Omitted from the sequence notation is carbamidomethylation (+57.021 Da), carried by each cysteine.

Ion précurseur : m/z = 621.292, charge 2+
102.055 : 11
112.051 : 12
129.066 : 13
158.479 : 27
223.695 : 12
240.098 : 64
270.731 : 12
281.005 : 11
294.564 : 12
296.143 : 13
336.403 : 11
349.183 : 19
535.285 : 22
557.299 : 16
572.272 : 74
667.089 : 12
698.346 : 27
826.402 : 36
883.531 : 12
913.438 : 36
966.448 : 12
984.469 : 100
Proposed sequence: EQASGAYSVSSR
Confidence: very high
Elemental formula: C50H80N16O21
Monoisotopic mass: 1240.5684 Da
Intensity explained: 58%
Cleavages seen: 6 of 11
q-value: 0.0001
Peak labels: 102.055 = a1 | 129.066 = internal-GA | 240.098 = b2-H2O | 349.183 = y3 | 535.285 = y5 | 698.346 = y6 | 826.402 = y8 | 913.438 = y9 | 984.469 = y10

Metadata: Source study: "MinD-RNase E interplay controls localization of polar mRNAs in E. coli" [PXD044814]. Material from Escherichia coli was analysed. Minicells purified and lysed; anti-GFP pull-down of MS2-GFP-bound mRNA-protein complexes; on-bead trypsin digestion, C18 stage tips; nano-UPLC (Easy-nLC1000) 240-min gradient on Q Exactive Plus, HCD; MaxQuant/Perseus analysis. The protease here was trypsin. Run on Q Exactive Plus. Peaks come from MaxQuant's processed lists, in which most multiply charged fragments are given as 1+.